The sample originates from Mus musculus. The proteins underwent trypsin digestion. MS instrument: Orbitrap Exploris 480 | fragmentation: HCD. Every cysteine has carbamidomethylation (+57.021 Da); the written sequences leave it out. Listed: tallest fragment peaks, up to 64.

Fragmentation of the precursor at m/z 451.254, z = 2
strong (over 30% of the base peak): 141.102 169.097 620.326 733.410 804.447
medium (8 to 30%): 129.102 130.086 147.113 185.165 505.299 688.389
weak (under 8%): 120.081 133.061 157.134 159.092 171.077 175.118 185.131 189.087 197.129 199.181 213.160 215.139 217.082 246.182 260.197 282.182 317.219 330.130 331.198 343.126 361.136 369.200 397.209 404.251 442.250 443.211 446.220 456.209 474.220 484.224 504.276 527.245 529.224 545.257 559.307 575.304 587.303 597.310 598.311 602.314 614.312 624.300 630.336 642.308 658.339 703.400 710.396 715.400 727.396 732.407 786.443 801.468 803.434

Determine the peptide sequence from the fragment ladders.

Precursor m/z 451.254, charge 2+, neutral mass 900.493 Da.

The y-ion series, read from the C-terminus, with a start of 19.018 (water plus a proton):
y1 147.113: +128.095 = K
y2 260.197: +113.084 = L/I
y3 317.219: +57.022 = G
y4 404.251: +87.032 = S
y5 505.299: +101.048 = T
y6 620.326: +115.027 = D
y7 733.410: +113.084 = L/I
y8 804.447: +71.037 = A
Subtracting the last y ion from MH+: 97.05 = P

The b series is read from the N-terminus and starts from a proton (1.007):
b2 169.097: +168.090 = a gap that could be A + P
b3 282.182: +113.085 = L/I
b4 397.209: +115.027 = D
b(n) 642.308: +245.099 = a gap that could be M + N
Last b ion to MH+ minus water: 241.18 = a gap that could be K + L/I

Peptide matched to the spectrum: PAIDTSGIK, computed mass 900.492 Da. The ladders do not distinguish L from I.

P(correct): 99%
Peak annotations: {"129.102": "y1-H2O", "130.086": "y1-NH3", "141.102": "a2", "147.113": "y1", "169.097": "b2", "171.077": "internal TS-H2O", "189.087": "internal TS", "217.082": "internal DT", "260.197": "y2", "282.182": "b3", "317.219": "y3", "361.136": "internal DTSG", "397.209": "b4", "404.251": "y4", "442.250": "precursor-H2O^2", "505.299": "y5", "602.314": "y6-H2O", "614.312": "a7", "620.326": "y6", "624.300": "b7-H2O", "642.308": "b7", "715.400": "y7-H2O", "733.410": "y7", "786.443": "y8-H2O", "804.447": "y8"}